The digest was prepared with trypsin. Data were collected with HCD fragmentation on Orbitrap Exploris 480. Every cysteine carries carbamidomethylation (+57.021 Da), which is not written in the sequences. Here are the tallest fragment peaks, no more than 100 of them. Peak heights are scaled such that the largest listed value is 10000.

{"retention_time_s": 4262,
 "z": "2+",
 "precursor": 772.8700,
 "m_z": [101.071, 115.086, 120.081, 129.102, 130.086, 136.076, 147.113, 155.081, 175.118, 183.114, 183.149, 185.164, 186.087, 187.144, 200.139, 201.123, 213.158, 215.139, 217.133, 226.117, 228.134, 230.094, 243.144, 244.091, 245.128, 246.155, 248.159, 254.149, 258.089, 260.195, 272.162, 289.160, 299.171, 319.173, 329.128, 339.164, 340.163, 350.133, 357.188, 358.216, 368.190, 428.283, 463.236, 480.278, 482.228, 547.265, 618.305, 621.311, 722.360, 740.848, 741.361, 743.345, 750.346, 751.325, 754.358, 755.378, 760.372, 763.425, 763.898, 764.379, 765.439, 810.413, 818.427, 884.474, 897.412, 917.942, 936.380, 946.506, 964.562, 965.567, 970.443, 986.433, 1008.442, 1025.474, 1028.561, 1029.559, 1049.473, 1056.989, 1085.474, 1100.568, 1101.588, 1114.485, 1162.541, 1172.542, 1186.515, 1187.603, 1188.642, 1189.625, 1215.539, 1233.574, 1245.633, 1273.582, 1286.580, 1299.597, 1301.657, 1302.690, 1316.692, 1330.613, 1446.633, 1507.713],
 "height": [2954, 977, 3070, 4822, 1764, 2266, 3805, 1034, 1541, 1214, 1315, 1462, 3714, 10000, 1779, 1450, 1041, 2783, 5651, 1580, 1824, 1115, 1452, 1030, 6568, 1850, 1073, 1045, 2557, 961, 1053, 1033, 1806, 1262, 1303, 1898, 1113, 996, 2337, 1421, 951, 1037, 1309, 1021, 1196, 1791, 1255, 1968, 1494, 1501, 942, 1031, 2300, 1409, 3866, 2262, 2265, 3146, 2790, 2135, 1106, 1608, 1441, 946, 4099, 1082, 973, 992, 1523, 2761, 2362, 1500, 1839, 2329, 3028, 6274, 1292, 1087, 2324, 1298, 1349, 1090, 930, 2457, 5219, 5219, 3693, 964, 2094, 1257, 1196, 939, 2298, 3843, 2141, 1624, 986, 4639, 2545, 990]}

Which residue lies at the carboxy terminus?
K = lysine.

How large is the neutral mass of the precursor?
Evaluating 2 × (m/z − 1.00728) gives 1543.725 Da.

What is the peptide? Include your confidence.
TIGTFQFESAGMQK (probable, 90%)

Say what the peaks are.
- 147.113: y1
- 463.236: y4
- 621.311: y6
- 750.346: y7
- 897.412: y8
- 1025.474: y9
- 1172.542: y10
- 1273.582: y11
- 1330.613: y12
- 722.360: y13^2
- 215.139: b2
- 272.162: b3
- 129.102: y1-H2O
- 130.086: y1-NH3
- 1008.442: y9-NH3
- 254.149: b3-H2O
- 187.144: a2
- 101.071: immonium Q
- 120.081: immonium F

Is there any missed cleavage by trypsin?
No missed sites.

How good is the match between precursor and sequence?
-5.6 ppm, based on a calculated m/z of 772.8743.